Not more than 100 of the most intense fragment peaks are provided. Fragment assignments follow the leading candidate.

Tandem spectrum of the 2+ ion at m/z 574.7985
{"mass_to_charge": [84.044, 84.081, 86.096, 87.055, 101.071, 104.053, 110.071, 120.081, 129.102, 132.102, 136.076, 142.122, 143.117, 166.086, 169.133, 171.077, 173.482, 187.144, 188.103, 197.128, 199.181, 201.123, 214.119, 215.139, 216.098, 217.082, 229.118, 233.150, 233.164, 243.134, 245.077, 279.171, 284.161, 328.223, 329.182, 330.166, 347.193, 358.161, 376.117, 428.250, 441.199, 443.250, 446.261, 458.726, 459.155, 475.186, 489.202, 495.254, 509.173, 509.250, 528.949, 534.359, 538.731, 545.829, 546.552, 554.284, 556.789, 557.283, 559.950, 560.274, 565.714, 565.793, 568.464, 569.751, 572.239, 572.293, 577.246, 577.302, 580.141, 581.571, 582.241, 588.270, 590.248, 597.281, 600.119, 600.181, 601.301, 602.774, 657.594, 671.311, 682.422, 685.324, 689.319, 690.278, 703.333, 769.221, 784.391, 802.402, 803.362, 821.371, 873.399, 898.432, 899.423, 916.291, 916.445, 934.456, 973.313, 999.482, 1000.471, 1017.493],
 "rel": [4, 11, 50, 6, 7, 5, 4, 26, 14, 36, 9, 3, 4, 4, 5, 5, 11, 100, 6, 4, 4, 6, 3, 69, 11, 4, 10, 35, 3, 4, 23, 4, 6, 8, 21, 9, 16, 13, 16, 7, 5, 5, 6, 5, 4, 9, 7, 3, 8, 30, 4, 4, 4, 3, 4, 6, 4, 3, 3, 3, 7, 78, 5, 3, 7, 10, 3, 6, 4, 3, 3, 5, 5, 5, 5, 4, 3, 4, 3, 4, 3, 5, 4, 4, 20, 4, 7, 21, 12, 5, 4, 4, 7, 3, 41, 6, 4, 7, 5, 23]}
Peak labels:
mz,ion
132.102,y1
233.150,y2
347.193,y3
446.261,y4
577.302,y5
821.371,y7
934.456,y8
215.139,b2
328.223,b3
443.250,b4
572.293,b5
703.333,b6
802.402,b7
916.445,b8
1017.493,b9
329.182,y3-H2O
330.166,y3-NH3
428.250,y4-H2O
560.274,y5-NH3
689.319,y6-NH3
803.362,y7-H2O
197.128,b2-H2O
554.284,b5-H2O
685.324,b6-H2O
784.391,b7-H2O
898.432,b8-H2O
899.423,b8-NH3
999.482,b9-H2O
1000.471,b9-NH3
187.144,a2
565.793,precursor-H2O^2
188.103,internal NT-CO
201.123,internal ID-CO
214.119,internal VN
216.098,internal NT
217.082,internal DE-CO
229.118,internal ID
245.077,internal DE
358.161,internal IDE
376.117,internal DEM
475.186,internal DEMV
489.202,internal IDEM
84.044,immonium E-H2O
86.096,immonium L/I
87.055,immonium N
104.053,immonium M
Leading candidate: TLIDEMVNTI [confident]
Mods: none
Molecular formula: C49H85N11O18S
Monoisotopic mass: 1147.5795 Da
Mass error: +2.6 ppm
Bond coverage: 8 of 9
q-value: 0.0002
Protein: 2'-5'-oligoadenylate synthase 2 (OAS2, P29728)
Precursor neutral mass: 1147.582 Da
Order taken from the database: T1-L2

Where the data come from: Derived from Homo sapiens. The sample: run type: fraction series; strain: SK-N-MC expressing HLA-A*02:01; material: cells; health: Ewing sarcoma; treatment: interferon gamma; dose: 100 IU/mL; time: 24 h; extract: HLA class I peptides (bb7.2 immunoprecipitation); fraction: 3. The peptides were not produced by a protease digestion step. For these measurements the instrument was Orbitrap Fusion and fragmentation was done by HCD.